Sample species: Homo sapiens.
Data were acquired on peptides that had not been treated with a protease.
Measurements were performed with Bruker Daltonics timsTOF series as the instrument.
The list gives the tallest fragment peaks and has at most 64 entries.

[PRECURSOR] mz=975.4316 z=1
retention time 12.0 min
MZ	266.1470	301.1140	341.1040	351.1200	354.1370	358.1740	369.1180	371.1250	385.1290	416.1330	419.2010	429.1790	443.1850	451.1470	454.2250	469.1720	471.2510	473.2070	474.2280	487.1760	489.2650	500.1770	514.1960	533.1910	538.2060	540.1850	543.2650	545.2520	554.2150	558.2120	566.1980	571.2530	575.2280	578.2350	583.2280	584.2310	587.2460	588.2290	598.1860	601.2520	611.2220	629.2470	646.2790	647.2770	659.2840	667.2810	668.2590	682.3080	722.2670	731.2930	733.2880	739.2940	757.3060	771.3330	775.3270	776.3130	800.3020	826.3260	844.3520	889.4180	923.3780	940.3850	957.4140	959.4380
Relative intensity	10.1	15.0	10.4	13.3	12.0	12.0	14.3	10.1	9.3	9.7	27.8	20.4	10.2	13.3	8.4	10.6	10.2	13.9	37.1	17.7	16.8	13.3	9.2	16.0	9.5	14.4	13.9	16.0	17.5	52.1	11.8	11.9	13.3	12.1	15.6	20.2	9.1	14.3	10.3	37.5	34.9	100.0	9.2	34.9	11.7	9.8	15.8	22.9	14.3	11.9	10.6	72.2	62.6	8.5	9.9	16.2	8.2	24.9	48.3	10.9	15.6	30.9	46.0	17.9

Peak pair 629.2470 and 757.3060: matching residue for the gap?
Difference 128.0590, in line with glutamine (Q) (residue mass 128.0586).

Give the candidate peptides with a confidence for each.
GEDGGAAAQSL, very strong

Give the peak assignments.
489.2650 (y5) | 416.1330 (b5) | 487.1760 (b6) | 558.2120 (b7) | 629.2470 (b8) | 757.3060 (b9) | 844.3520 (b10) | 471.2510 (y5-H2O) | 543.2650 (y6-NH3) | 469.1720 (b6-H2O) | 739.2940 (b9-H2O) | 826.3260 (b10-H2O) | 601.2520 (a8) | 957.4140 (parent-H2O) | 301.1140 (int(DGGA)) | 358.1740 (int(AAQS))